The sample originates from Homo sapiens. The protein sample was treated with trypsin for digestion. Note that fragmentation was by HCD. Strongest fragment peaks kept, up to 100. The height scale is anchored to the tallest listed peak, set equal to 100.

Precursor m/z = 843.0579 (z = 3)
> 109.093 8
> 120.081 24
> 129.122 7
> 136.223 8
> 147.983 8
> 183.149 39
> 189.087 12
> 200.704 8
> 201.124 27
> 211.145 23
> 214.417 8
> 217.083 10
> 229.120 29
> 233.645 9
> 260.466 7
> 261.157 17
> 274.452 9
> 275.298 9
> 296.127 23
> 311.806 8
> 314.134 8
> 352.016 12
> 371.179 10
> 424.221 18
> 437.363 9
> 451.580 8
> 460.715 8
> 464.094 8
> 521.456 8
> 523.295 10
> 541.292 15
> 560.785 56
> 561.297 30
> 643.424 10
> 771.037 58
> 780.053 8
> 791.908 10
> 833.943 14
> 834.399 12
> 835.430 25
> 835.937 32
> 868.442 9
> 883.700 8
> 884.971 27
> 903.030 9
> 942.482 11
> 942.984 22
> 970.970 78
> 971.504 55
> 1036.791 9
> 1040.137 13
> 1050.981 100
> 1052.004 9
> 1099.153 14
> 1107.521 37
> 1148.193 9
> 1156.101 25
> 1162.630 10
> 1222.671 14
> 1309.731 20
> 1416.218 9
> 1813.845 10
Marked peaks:
m/z 560.785: y(9)++
m/z 970.970: y(17)++
m/z 1050.981: y(18)++
m/z 1107.521: y(19)++
m/z 771.037: y(20)+++
m/z 217.083: b(2)
m/z 314.134: b(3)
m/z 296.127: b(3)-H2O
m/z 189.087: a(2)
m/z 120.081: imm(F)
Hits:
- ESPLC[Carbamidomethyl]GDVSFVTDPC[Carbamidomethyl]SLNAFRR (good, 90%)
Mods: carbamidomethylation on C5 and carbamidomethylation on C15
Monoisotopic mass: 2526.1631 Da
Intensity explained: 35%
Cleavages seen: 5 of 21
Protein: Mucin-6 (MUC6, Q6W4X9)
Observed mass: 2526.152 Da
Order not shown by the fragments: E1-S2, G6-D13, P14-R22